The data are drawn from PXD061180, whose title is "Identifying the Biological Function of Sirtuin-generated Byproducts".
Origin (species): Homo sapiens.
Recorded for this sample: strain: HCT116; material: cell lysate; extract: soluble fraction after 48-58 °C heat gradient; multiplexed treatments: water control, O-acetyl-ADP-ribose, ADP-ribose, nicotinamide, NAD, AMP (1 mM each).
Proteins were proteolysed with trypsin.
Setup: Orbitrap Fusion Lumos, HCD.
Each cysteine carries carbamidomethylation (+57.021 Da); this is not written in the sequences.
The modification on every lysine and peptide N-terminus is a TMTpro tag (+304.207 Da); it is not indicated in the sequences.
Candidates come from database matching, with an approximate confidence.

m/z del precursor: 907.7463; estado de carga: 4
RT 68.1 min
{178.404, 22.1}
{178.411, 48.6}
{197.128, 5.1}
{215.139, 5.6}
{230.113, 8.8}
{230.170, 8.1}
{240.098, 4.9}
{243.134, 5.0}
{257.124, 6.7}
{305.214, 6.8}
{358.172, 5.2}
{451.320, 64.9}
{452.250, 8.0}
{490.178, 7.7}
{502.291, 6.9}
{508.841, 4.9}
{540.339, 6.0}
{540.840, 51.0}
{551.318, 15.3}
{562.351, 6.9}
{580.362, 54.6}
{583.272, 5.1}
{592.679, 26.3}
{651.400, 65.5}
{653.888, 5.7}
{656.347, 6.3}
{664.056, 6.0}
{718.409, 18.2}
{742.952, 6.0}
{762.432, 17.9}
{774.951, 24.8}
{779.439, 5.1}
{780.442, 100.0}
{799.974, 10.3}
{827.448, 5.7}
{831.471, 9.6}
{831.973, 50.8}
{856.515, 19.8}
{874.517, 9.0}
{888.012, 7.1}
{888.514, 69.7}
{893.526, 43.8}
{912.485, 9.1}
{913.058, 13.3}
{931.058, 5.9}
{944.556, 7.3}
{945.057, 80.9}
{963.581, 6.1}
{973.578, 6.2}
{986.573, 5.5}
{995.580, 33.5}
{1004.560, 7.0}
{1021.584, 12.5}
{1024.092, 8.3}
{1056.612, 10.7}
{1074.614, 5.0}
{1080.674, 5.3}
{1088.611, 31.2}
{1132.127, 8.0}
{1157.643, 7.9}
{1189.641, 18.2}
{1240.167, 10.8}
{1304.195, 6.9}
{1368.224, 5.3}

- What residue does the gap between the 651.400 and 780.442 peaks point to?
  With a residue mass of 129.043, glutamate (E) matches the gap of 129.042.

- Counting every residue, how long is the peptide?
  The peptide has 24 residues.

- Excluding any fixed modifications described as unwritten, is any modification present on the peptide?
  Yes, the peptide carries oxidation on M1.

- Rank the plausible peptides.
  M(+15.99)VPKPEEINLLTGESDTQQIEAEK
Posterior probability: 0.99
Lower-ranked matches: n/a

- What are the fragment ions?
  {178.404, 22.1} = ?
{178.411, 48.6} = ?
{197.128, 5.1} = internal VP
{215.139, 5.6} = internal LT
{230.113, 8.8} = internal TQ
{230.170, 8.1} = ?
{240.098, 4.9} = ?
{243.134, 5.0} = internal EI
{257.124, 6.7} = internal QQ
{305.214, 6.8} = intact tag
{358.172, 5.2} = internal TQQ
{451.320, 64.9} = y_1
{452.250, 8.0} = b_1
{490.178, 7.7} = ?
{502.291, 6.9} = y_6-H2O^2
{508.841, 4.9} = ?
{540.339, 6.0} = ?
{540.840, 51.0} = b_4^2
{551.318, 15.3} = b_2
{562.351, 6.9} = y_2-H2O
{580.362, 54.6} = y_2
{583.272, 5.1} = internal PEEIN
{592.679, 26.3} = ?
{651.400, 65.5} = y_3
{653.888, 5.7} = b_6^2
{656.347, 6.3} = ?
{664.056, 6.0} = ?
{718.409, 18.2} = b_7^2
{742.952, 6.0} = ?
{762.432, 17.9} = y_4-H2O
{774.951, 24.8} = b_8^2
{779.439, 5.1} = ?
{780.442, 100.0} = y_4
{799.974, 10.3} = ?
{827.448, 5.7} = ?
{831.471, 9.6} = ?
{831.973, 50.8} = b_9^2
{856.515, 19.8} = ?
{874.517, 9.0} = ?
{888.012, 7.1} = ?
{888.514, 69.7} = b_10^2
{893.526, 43.8} = y_5
{912.485, 9.1} = ?
{913.058, 13.3} = ?
{931.058, 5.9} = ?
{944.556, 7.3} = ?
{945.057, 80.9} = b_11^2
{963.581, 6.1} = ?
{973.578, 6.2} = ?
{986.573, 5.5} = b_12-H2O^2
{995.580, 33.5} = b_12^2
{1004.560, 7.0} = y_6-NH3
{1021.584, 12.5} = y_6
{1024.092, 8.3} = b_13^2
{1056.612, 10.7} = ?
{1074.614, 5.0} = ?
{1080.674, 5.3} = b_4
{1088.611, 31.2} = b_14^2
{1132.127, 8.0} = b_15^2
{1157.643, 7.9} = ?
{1189.641, 18.2} = b_16^2
{1240.167, 10.8} = b_17^2
{1304.195, 6.9} = b_18^2
{1368.224, 5.3} = b_19^2

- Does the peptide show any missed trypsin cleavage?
  None were missed.